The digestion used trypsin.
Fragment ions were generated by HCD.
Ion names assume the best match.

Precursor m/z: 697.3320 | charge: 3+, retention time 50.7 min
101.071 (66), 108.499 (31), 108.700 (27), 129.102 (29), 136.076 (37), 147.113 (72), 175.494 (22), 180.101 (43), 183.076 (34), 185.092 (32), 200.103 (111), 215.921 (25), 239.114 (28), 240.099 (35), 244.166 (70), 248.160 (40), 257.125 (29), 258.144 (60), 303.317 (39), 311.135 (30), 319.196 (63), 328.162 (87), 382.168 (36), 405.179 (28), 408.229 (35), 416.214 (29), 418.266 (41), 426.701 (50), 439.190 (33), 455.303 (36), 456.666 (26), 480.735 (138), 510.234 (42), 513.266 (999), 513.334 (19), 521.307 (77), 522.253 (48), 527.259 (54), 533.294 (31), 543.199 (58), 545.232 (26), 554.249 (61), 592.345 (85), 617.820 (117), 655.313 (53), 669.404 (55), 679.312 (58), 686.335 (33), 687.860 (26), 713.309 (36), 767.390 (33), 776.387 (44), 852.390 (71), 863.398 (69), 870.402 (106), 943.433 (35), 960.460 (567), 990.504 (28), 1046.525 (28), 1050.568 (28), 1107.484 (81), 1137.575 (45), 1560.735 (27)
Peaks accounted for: {"147.113": "y(1)", "248.160": "y(2)", "319.196": "y(3)", "418.266": "y(4)", "533.294": "y(5)", "776.387": "y(7)", "863.398": "y(8)", "960.460": "y(9)", "480.735": "y(9)++", "1107.484": "y(10)", "554.249": "y(10)++", "200.103": "b(2)", "328.162": "b(3)", "527.259": "b(5)", "655.313": "b(6)", "870.402": "b(9)", "129.102": "y(1)-H2O", "258.144": "y(5)-H2O++", "943.433": "y(9)-NH3", "522.253": "y(10)-CH4SO++", "183.076": "b(2)-NH3", "311.135": "b(3)-NH3", "439.190": "b(4)-NH3", "510.234": "b(5)-NH3", "852.390": "b(9)-H2O", "185.092": "int(PS)", "257.125": "int(QQ)", "405.179": "int(SGIM(ox))", "101.071": "Imm-Q"}
Potential peptides:
- AQQQAQASGIM(ox)PSNEDVATK - confident, 99%
PTMs: oxidation on M11
Theoretical neutral mass: 2088.9746 Da
Error: -0.2 ppm
Explained intensity: 48%
Neutral mass: 2088.974 Da
Termini: one end was not made by the enzyme